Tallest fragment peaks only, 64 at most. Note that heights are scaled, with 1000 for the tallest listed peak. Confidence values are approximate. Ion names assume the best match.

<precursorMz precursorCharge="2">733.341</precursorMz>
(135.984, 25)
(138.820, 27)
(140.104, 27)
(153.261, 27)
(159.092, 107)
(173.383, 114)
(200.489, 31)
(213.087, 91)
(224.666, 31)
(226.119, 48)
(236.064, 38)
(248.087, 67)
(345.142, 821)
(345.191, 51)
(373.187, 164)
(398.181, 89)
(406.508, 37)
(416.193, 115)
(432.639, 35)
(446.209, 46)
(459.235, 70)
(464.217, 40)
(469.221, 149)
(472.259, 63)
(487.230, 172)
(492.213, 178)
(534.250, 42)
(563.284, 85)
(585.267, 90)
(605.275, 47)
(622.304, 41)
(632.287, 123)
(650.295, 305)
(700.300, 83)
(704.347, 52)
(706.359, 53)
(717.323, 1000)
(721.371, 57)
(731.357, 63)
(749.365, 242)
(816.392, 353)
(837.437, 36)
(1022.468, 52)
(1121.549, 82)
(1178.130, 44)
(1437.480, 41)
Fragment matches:
717.323,y7
345.142,y3
816.392,y8
650.295,b6
749.365,b7
492.213,y4
487.230,b5
373.187,internal-PGAF
469.221,b5-H2O
632.287,b6-H2O
416.193,b4
159.092,imm(W)
213.087,internal-PD
585.267,internal-PGAFPD
398.181,b4-H2O
700.300,y7-NH3
1121.549,b11
459.235,a5
248.087,y2
731.357,b7-H2O
721.371,a7
226.119,internal-PGA
622.304,a6
Possible sequences: {"SAWAAYVPGAFPDN": 0.98}
Chemical formula: C69H92N16O20 | Backbone bonds with an ion: 7 of 13 | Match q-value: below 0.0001 | From protein: Periplasmic oligopeptide-binding protein (oppA, A0A0D8FXN5) | Protein positions: 159-172 | Organism: Ferrimicrobium acidiphilum | Cleavage: one end was not made by the enzyme | Residues the ladder does not order: S1-A4, P8-A10, D13-N14

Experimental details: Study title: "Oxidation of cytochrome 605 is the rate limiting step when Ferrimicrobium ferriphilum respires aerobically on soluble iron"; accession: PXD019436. The material is from Ferrimicrobium acidiphilum DSM 19497. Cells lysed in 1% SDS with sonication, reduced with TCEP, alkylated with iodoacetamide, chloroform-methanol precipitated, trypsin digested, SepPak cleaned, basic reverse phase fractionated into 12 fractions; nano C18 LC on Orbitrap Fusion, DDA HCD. Experimental condition: strain: DSM 19497; material: cells. Digestion: trypsin. Fragmentation by HCD; spectra measured on Orbitrap Fusion.